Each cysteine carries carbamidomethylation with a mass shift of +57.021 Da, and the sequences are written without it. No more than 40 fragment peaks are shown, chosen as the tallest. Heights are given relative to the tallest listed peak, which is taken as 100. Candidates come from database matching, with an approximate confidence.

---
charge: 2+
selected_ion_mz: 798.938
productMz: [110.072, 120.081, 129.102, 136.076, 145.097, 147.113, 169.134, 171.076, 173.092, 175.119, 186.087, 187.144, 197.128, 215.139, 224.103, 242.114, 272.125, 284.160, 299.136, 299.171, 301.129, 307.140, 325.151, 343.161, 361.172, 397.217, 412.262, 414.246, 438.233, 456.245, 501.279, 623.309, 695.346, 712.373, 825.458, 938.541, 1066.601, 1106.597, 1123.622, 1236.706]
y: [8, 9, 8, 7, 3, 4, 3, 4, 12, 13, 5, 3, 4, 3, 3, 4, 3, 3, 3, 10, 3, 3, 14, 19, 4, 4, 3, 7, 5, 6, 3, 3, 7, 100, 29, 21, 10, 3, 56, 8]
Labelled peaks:
175.119: y1 +R
414.246: y4 +PAA
501.279: y5 +S
712.373: y7 +PN
825.458: y8 +I
938.541: y9 +L
1066.601: y10 +Q
1123.622: y11 +G
1236.706: y12 +I
173.092: b2 +AT
361.172: b4 +ST
397.217: y4-NH3
695.346: y7-NH3
1106.597: y11-NH3
242.114: b3-H2O
343.161: b4-H2O
456.245: b5-H2O
145.097: a2
186.087: int(GQ)
187.144: int(TI-CO)
197.128: int(TI-H2O)
215.139: int(TI)
299.136: int(PNS)
299.171: int(IGQ)
Top hit: ATSTIGQLIPNSPAAR - 0.99
Elemental formula: C68H117N21O23; Explained intensity: 80%; Bonds covered: 10 of 15; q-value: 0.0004

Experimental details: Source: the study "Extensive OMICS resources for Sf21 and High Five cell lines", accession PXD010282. Organisms in this study: Spodoptera frugiperda and Trichoplusia ni. Digestion enzyme: trypsin. Fragments with a clear isotope pattern were recalculated as singly charged ions.